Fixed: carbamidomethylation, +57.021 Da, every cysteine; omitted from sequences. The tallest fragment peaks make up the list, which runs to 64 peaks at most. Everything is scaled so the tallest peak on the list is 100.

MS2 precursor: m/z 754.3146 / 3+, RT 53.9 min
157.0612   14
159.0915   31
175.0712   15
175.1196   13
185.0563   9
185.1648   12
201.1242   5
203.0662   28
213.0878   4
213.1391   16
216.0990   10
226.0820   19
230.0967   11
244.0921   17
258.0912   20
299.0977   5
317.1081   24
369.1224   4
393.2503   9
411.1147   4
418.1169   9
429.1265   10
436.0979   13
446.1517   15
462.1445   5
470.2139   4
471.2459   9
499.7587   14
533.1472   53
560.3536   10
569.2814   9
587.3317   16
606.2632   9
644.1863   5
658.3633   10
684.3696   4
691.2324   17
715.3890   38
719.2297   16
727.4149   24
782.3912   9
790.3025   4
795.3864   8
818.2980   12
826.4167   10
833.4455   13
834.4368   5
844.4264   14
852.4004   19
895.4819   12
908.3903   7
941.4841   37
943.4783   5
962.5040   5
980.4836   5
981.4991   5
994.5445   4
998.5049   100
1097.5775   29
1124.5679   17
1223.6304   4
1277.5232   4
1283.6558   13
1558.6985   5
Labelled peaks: 393.2503 y3 +FVK | 587.3317 y5 +GH | 658.3633 y6 +A | 715.3890 y7 +G | 844.4264 y8 +E | 941.4841 y9 +P | 471.2459 y9²⁺ | 998.5049 y10 +G | 499.7587 y10²⁺ | 1097.5775 y11 +V | 1283.6558 y12 +W | 1558.6985 y14 +CD | 908.3903 y16²⁺ +PC | 203.0662 b2 +SD | 317.1081 b3 +N | 446.1517 b4 +E | 826.4167 y8-H2O | 980.4836 y10-H2O | 185.0563 b2-H2O | 299.0977 b3-H2O | 429.1265 b4-NH3 | 175.0712 a2 | 216.0990 NE-CO internal | 226.0820 NE-H2O internal | 230.0967 PC-CO internal | 244.0921 NE internal | 258.0912 PC internal | 436.0979 CCD internal | 462.1445 CDW internal | 533.1472 PCCD internal | 719.2297 PCCDW internal | 818.2980 PCCDWV internal | 159.0915 immonium W
Top candidate: SDNEPCCDWVGPEGAGHFVK
Reliability: 0.99
Formula: C96H137N27O33S2
Theoretical neutral mass: 2259.9314 Da
Share of listed intensity explained: 69%
Backbone bonds with an ion: 13 of 19
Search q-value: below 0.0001
Protein match: 6-phosphogluconate dehydrogenase, decarboxylating (DPMN_119591, A0A9D4GMA0)
Taxon: Dreissena polymorpha

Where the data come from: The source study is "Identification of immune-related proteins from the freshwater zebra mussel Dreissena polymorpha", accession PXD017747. Sample organism: Dreissena polymorpha. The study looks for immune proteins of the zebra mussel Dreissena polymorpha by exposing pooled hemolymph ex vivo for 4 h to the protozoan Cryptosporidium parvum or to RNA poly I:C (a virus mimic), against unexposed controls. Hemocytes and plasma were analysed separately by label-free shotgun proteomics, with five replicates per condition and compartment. The proteins were cleaved with trypsin. The instrument in this experiment was Q Exactive HF.